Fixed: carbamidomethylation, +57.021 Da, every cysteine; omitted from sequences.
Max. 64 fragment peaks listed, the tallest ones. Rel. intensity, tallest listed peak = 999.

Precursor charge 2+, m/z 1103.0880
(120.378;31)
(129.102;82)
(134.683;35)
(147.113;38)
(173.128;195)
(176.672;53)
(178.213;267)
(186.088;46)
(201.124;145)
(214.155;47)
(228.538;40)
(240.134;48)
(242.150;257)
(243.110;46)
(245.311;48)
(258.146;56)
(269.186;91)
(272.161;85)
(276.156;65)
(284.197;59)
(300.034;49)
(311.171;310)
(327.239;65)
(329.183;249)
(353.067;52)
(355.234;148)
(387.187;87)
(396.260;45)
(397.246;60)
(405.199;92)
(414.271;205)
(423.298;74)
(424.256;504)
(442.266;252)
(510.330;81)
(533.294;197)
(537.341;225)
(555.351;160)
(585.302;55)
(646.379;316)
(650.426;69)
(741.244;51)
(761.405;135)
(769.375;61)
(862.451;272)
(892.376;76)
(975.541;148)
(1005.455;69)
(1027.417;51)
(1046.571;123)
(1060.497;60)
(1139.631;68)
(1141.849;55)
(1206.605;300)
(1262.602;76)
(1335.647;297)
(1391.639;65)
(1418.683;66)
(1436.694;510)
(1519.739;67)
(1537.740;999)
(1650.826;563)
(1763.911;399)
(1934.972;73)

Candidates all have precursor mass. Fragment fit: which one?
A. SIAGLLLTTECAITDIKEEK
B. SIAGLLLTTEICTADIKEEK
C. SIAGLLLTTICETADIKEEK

Chosen: A (SIAGLLLTTECAITDIKEEK).

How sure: 99%
Fragment ions: 1537.740 [y13] | 1650.826 [y14] | 1436.694 [y12] | 424.256 [b5-H2O] | 1763.911 [y15] | 646.379 [y5] | 311.171 [b4-H2O] | 1206.605 [y10] | 1335.647 [y11] | 862.451 [y7] | 242.150 [int(IAG)] | 442.266 [b5] | 329.183 [b4] | 537.341 [b6-H2O] | 414.271 [a5] | 533.294 [y4] | 173.128 [a2] | 555.351 [b6] | 975.541 [y8] | 355.234 [int(IAGL)] | 201.124 [b2] | 761.405 [y6] | 1046.571 [y9] | 405.199 [y3] | 387.187 [y3-H2O] | 272.161 [b3] | 129.102 [y1-H2O] | 650.426 [b7-H2O] | 1519.739 [y13-H2O] | 1418.683 [y12-H2O] | 276.156 [y2] | 769.375 [y13^2] | 284.197 [int(GLL)] | 258.146 [y2-H2O] | 147.113 [y1]